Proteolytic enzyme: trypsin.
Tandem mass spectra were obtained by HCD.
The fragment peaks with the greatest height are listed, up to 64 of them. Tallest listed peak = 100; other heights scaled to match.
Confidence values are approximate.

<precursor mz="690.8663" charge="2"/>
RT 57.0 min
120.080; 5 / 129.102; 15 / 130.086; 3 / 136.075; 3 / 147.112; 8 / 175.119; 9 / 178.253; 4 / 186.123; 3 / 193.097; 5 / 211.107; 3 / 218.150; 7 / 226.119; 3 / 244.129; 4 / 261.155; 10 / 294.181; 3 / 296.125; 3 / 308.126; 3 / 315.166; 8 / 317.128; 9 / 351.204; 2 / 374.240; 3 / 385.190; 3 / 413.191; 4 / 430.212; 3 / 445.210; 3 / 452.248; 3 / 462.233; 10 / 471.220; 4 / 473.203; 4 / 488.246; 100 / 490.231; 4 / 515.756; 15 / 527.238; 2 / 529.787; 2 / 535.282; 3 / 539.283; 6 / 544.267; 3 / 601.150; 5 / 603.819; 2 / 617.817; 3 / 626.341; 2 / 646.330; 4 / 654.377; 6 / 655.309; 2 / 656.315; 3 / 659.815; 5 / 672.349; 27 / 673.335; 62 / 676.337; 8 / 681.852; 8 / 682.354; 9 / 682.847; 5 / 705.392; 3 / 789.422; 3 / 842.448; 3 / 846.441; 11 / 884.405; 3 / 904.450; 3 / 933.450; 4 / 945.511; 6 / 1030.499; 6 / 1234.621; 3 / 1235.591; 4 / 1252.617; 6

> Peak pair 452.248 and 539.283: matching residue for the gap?
Between the peaks lies a gap of 87.035, matching serine (S), for which the residue mass is 87.032.

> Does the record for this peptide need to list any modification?
None.

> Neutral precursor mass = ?
First m/z − 1.00728, then × 2: 1379.718 Da.

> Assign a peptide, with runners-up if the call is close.
KGSYVGIHSTGFK (0.99)

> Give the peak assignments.
y1 at 147.112 | y2 at 294.181 | y3 at 351.204 | y4 at 452.248 | y5 at 539.283 | y6 at 676.337 | y7 at 789.422 | y8 at 846.441 | y9 at 945.511 | y12 at 1252.617 | b2 at 186.123 | b5 at 535.282 | b7 at 705.392 | b8 at 842.448 | b12 at 1234.621 | b12++ at 617.817 | y1-H2O at 129.102 | y1-NH3 at 130.086 | y12-NH3 at 1235.591 | p-H2O++ at 681.852 | p-NH3++ at 682.354 | internal-GSY at 308.126 | Imm-F at 120.080 | Imm-Y at 136.075

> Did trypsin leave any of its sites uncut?
1, located after K1.